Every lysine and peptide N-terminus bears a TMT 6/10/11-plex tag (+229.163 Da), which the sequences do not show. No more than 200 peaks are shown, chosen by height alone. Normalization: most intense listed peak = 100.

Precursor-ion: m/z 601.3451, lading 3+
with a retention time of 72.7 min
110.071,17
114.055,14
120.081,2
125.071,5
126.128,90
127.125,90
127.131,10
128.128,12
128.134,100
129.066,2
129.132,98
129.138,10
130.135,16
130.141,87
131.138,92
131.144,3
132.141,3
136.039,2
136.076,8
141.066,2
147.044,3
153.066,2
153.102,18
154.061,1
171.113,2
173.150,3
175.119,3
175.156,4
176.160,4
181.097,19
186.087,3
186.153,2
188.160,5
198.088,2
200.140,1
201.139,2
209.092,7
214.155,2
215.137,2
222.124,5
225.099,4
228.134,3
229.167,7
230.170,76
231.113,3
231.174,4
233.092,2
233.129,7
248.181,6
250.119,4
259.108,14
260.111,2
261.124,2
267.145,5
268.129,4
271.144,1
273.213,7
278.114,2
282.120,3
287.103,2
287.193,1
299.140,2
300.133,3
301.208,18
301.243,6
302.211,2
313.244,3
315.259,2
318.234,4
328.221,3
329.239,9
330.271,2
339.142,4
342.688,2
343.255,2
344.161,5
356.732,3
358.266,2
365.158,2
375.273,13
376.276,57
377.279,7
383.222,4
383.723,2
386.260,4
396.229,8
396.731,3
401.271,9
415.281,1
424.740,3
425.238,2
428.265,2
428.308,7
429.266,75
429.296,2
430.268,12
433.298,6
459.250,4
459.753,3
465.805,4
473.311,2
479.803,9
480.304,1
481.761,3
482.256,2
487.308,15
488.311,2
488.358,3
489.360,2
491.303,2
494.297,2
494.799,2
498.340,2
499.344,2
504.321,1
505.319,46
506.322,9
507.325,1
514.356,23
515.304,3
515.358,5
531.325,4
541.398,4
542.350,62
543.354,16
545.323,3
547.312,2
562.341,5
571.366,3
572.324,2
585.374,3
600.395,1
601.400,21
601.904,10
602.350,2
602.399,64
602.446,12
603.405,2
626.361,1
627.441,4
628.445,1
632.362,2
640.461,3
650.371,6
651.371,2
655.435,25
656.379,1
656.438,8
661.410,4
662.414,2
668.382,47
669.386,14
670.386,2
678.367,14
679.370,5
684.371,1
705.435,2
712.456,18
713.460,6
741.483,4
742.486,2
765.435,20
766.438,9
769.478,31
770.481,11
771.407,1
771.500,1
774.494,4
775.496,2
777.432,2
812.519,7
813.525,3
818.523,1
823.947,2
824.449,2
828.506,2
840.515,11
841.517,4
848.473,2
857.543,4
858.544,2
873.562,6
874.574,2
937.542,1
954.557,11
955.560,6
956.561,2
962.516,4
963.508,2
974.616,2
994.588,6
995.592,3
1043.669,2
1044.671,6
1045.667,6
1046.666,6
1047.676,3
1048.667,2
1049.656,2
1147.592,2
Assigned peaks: 126.128 (reporter ion) | 127.125 (reporter ion) | 127.131 (reporter ion) | 128.128 (reporter ion) | 128.134 (reporter ion) | 129.066 (GA internal) | 129.132 (reporter ion) | 129.138 (reporter ion) | 130.135 (reporter ion) | 130.141 (reporter ion) | 131.138 (reporter ion) | 131.144 (reporter ion) | 132.141 (reporter ion isotope) | 136.076 (imm Y) | 153.102 (T(-18.01)P-CO internal) | 171.113 (LG internal) | 181.097 (T(-18.01)P internal) | 186.087 (AN internal) | 198.088 (NT(-18.01) internal) | 228.134 (LGG internal) | 230.170 (whole tag) | 231.174 (whole tag isotope) | 233.129 (PY-CO internal) | 261.124 (PY internal) | 273.213 (a1) | 300.133 (GGAN internal) | 301.208 (b1) | 302.211 (b1 isotope) | 344.161 (T(-18.01)PY internal) | 358.266 (y1-H2O) | 376.276 (y1) | 377.279 (y1 isotope) | 383.222 (y4^2+) | 383.723 (y4^2+ isotope) | 401.271 (a2) | 424.740 (y5^2+) | 425.238 (y5^2+ isotope) | 429.266 (b2) | 430.268 (b2 isotope) | 481.761 (y6^2+) | 487.308 (y2-H2O) | 488.311 (y2-H2O isotope) | 505.319 (y2) | 506.322 (y2 isotope) | 507.325 (y2 2nd isotope) | 514.356 (a3) | 515.358 (a3 isotope) | 542.350 (b3) | 543.354 (b3 isotope) | 627.441 (a4) | 628.445 (a4 isotope) | 650.371 (y3-H2O) | 651.371 (y3-H2O isotope) | 655.435 (b4) | 656.438 (b4 isotope) | 668.382 (y3) | 669.386 (y3 isotope) | 670.386 (y3 2nd isotope) | 712.456 (b5) | 713.460 (b5 isotope) | 741.483 (a6) | 742.486 (a6 isotope) | 765.435 (y4) | 766.438 (y4 isotope) | 769.478 (b6) | 770.481 (b6 isotope) | 812.519 (a7) | 813.525 (a7 isotope) | 840.515 (b7) | 841.517 (b7 isotope) | 848.473 (y5) | 954.557 (b8) | 955.560 (b8 isotope) | 956.561 (b8 2nd isotope) | 962.516 (y6) | 1147.592 (y9)
What it could be:
1) AQILGGANT(-18.01)PYEK - 0.90
Elemental formula: C76[13C]8H134N18[15N]2O23; Intensity explained: 73%; Bonds covered: 12 of 12; Organism: Homo sapiens; Neutral mass: 1801.013 Da

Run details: Derived from Homo sapiens. Recorded for this sample: strain: HUDEP2; material: cells; mixed conditions: wild type and HBB knockout. The enzyme used for digestion was trypsin. Precursors were fragmented using HCD; instrument: LTQ Orbitrap.